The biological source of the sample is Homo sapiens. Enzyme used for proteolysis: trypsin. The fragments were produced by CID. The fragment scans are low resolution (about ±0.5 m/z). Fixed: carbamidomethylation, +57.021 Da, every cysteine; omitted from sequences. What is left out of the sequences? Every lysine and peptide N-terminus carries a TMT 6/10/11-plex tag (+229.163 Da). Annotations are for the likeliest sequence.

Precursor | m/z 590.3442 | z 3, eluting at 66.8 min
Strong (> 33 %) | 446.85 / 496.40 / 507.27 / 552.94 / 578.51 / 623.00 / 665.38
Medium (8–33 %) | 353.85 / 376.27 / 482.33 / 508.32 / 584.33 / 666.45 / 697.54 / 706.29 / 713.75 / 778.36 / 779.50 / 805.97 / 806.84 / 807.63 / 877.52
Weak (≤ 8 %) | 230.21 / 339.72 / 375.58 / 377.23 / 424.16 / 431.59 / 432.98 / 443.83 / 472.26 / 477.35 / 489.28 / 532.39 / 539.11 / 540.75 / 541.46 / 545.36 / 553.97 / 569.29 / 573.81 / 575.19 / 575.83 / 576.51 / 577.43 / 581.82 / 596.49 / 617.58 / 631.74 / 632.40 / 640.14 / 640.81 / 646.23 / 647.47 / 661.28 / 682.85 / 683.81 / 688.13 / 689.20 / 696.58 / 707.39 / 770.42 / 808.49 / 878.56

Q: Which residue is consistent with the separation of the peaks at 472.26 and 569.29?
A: gap=97.03; residue=proline (P); residue mass=97.05

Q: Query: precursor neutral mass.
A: First m/z − 1.00728, then × 3: 1768.011 Da.

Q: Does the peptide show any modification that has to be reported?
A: No.

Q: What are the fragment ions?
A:
376.27  y1 +K
507.27  y2 +M
578.51  y3 +A
665.38  y4 +S
778.36  y5 +L
877.52  y6 +V
532.39  y7(2+) +W
472.26  b2 +EL
569.29  b3 +P
353.85  b4(2+) +H
446.85  b5(2+) +W
496.40  b6(2+) +V
552.94  b7(2+) +L
596.49  b8(2+) +S
697.54  b10(2+) +AM
489.28  y2-18
623.00  b9-18(2+)
706.29  b4 or y10(2+)
584.33  parent-18(3+)
377.23  y1 M+1
508.32  y2 M+1
666.45  y4 M+1
779.50  y5 M+1
878.56  y6 M+1

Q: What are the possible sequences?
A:
1) ELPHWVLSAMK (confident, 99%)